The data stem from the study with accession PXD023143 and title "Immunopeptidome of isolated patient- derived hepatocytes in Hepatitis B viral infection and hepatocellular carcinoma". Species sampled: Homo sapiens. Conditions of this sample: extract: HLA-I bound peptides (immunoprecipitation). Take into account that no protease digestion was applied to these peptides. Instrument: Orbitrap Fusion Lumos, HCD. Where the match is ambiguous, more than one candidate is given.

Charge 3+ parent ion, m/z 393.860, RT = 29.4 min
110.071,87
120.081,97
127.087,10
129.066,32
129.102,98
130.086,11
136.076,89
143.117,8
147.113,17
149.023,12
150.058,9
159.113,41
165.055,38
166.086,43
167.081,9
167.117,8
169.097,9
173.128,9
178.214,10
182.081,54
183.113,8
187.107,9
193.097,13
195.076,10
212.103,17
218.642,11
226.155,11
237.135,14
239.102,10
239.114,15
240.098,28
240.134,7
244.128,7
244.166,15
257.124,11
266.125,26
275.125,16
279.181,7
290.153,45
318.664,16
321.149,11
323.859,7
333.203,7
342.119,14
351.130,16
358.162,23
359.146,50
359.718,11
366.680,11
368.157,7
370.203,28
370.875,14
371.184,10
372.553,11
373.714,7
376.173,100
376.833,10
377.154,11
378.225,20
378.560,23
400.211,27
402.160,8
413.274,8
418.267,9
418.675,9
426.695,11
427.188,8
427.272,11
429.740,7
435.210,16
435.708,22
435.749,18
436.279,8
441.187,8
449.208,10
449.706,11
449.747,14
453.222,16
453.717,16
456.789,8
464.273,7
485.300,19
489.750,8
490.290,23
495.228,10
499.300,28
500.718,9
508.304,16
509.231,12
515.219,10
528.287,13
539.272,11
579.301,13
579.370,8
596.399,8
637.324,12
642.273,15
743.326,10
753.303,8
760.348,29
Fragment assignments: 110.071 imm(H); 120.081 imm(F); 166.086 y1; 239.114 b2-H2O; 240.098 b2-NH3; 257.124 b2; 368.157 b3-NH3; 449.208 b7-H2O 2+; 449.706 b7-NH3 2+; 453.717 y7-NH3 2+; 495.228 b4-H2O; 539.272 y4; 760.348 b6-H2O
Rank 1: QQQQQHHVF (prob. 0.90)
PTMs: none | Calculated monoisotopic mass: 1178.5581 Da | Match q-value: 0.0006 | From protein: Protein transport protein Sec31A (SEC31A, O94979) | Location: 420-428 | Observed mass: 1178.558 Da | Order taken from the database: H6-V8